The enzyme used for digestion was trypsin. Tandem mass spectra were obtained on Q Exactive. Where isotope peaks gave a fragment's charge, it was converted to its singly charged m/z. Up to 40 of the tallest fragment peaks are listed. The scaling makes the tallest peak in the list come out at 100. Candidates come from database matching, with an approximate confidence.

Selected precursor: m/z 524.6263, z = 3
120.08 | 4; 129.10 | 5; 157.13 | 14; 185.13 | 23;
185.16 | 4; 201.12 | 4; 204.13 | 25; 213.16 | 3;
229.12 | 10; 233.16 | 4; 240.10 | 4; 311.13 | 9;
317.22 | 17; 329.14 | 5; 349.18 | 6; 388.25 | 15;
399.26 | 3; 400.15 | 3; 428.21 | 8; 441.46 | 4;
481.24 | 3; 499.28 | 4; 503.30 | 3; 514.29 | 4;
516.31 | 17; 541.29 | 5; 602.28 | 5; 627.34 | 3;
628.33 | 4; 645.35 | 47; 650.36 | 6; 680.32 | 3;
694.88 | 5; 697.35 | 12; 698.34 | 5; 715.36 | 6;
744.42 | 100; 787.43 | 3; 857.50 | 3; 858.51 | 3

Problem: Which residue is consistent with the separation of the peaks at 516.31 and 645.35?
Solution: The step is 129.04; glutamate (E) has residue mass 129.04 and matches it.

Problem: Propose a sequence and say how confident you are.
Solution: IALTDNSIVEQALGK
Probability: 0.99

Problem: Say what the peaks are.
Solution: y1-H2O = 129.10, a2 = 157.13, b2 = 185.13, int IV-CO = 185.16, int SI = 201.12, y2 = 204.13, int IV = 213.16, int VE = 229.12, int EQA-H2O = 311.13, y3 = 317.22, int EQA = 329.14, y4 = 388.25, b4 = 399.26, int VEQA = 428.21, y5-NH3 = 499.28, b5 = 514.29, y5 = 516.31, y6-H2O = 627.34, b6 = 628.33, y6 = 645.35, b7-H2O = 697.35, b7 = 715.36, y7 = 744.42, y8 = 857.50

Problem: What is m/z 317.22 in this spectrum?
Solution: m/z 317.22 is y3: the last 3 residues (LGK), charge 1+.

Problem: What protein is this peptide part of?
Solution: Large ribosomal subunit protein uL30y (RPL7B, P60040), residues 161 to 175.

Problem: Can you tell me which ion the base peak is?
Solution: The signal at m/z 744.42 corresponds to y7, namely the last 7 residues (VEQALGK), charge 1+.

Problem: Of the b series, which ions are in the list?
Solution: b2, b4, b5, b6 and b7.